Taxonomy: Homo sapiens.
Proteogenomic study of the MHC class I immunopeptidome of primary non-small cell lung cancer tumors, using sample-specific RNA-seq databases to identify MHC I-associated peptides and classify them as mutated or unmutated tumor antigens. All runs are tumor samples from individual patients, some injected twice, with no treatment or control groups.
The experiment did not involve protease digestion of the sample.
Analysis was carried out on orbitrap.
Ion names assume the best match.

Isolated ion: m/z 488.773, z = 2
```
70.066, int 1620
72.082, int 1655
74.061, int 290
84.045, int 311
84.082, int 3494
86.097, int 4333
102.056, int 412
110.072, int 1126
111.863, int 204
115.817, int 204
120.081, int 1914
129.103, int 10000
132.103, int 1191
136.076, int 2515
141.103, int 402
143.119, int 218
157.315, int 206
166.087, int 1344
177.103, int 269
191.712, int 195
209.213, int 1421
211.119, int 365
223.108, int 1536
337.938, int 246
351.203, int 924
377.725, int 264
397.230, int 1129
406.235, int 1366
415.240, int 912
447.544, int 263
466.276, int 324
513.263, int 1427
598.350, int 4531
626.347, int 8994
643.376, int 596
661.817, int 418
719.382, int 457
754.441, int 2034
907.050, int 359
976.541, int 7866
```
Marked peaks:
166.087,y1 +F
223.108,y2 +G
351.203,y3 +K
513.263,b5
626.347,b6 +L
754.441,b7 +K
377.725,b7^2
406.235,b8^2 +G
211.119,b2-NH3
397.230,b8-H2O^2
598.350,a6
976.541,parent
70.066,imm(P)
84.082,imm(K-NH3)
86.097,imm(L/I)
120.081,imm(F)
Suggested sequence: ARMPGLKGF
ID confidence: 0.98
Formula: C44H73N13O10S | Backbone bonds with an ion: 4 of 8 | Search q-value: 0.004 | Protein: Prolow-density lipoprotein receptor-related protein 1 (LRP1, Q07954) | Position in protein: 259-267 | Order not shown by the fragments: A1-G5